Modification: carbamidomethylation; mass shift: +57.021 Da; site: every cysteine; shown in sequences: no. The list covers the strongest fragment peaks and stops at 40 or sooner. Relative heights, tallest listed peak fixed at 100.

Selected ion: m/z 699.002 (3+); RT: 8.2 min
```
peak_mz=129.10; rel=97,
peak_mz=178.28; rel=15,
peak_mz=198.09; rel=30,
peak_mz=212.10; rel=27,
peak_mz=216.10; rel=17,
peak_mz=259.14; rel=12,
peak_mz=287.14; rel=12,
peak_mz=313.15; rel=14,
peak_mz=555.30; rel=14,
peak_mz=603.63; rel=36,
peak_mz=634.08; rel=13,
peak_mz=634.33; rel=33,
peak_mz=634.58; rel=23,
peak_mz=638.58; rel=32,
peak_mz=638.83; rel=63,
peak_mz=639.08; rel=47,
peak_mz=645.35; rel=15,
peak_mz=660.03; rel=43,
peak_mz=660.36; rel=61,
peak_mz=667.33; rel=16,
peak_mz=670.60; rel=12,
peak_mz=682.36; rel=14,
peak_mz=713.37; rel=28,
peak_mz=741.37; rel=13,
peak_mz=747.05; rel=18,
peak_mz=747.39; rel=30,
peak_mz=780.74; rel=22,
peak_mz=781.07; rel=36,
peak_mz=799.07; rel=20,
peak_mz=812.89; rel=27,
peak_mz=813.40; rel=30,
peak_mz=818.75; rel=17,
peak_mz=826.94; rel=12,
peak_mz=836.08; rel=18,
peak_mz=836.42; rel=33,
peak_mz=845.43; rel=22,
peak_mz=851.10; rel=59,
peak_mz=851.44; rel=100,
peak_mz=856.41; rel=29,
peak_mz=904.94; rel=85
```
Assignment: ASGAPSGSATAPAERGGDGVHSR - 60%
Interpreted peaks: b(3)-H2O 198.09, b(3) 216.10, a(4) 259.14, b(4) 287.14, y(5) 555.30, y(17)²⁺ 812.89, y(17)²⁺ 13C 813.40, y(18)²⁺ 856.41, y(19)²⁺ 904.94

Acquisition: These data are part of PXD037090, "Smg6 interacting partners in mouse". This sample is of Mus musculus origin. Experimental condition: material: chromatoid body from testis; genotype: control (Smg6 floxed, Ngn3-Cre negative); extract: DDX4 immunoprecipitation (chromatoid body isolation). Digestion: trypsin. For these measurements the instrument was LTQ Orbitrap Elite and fragmentation was done by HCD.